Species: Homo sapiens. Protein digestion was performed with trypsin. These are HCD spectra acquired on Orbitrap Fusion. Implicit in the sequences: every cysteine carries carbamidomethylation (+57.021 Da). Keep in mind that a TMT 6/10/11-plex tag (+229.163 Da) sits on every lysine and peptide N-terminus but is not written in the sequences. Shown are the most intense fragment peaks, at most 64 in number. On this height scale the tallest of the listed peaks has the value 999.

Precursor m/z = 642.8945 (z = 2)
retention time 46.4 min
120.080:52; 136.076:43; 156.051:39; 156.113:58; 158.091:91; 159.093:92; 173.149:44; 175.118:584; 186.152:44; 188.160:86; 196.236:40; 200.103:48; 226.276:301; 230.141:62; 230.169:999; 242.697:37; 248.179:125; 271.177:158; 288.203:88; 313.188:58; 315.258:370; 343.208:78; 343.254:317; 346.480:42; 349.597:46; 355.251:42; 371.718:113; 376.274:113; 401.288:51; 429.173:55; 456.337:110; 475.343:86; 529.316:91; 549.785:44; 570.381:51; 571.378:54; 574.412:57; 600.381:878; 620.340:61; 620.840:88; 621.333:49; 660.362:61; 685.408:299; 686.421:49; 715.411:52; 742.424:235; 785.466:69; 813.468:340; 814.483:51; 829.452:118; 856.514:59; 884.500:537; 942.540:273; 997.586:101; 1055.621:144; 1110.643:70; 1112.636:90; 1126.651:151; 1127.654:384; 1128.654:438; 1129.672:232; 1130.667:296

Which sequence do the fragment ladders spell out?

Precursor m/z = 642.8945, charge = 2+, neutral mass = 1283.774 Da.

y series, read from the C-terminus, beginning at water plus a proton (19.018):
y1 175.118: +156.100 = R
y2 288.203: +113.085 = L/I
y3 401.288: +113.085 = L/I
y 600.381: +199.093 = perhaps A + Q (order unknown)
y 715.411: +115.030 = D
y 829.452: +114.041 = N
y 942.540: +113.088 = L/I
Going from the last y ion to the whole peptide (MH+): 342.24 = L/I with the terminal +229.16

The b ladder begins at 1.007 (a proton) and is read from the N-terminus:
b1 343.254: +342.247 = L/I with the terminal +229.16
b2 456.337: +113.083 = L/I
b3 570.381: +114.044 = N
b4 685.408: +115.027 = D
b5 742.424: +57.016 = G
b6 813.468: +71.044 = A
b7 884.500: +71.032 = A
b8 997.586: +113.086 = L/I
Spacing between the final b ion and MH+ minus water: 269.19 = perhaps L/I + R (order unknown)

The spectrum matches IINDGAAILR, whose calculated mass is 1283.776 Da. The steps do not tell L from I, so the letters chosen there are not shown by the ladders.

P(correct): 0.99
Fragment matches:
y1-NH3 158.091
y1 175.118
int(GAA) 200.103
intact tag 230.169
y2-NH3 271.177
y2 288.203
int(GAAI) 313.188
a1 315.258
b1 343.254
y3 401.288
b2 456.337
b3 570.381
y6 600.381
b4 685.408
y7 715.411
b5 742.424
a6 785.466
b6 813.468
y8 829.452
a7 856.514
b7 884.500
y9 942.540
b8 997.586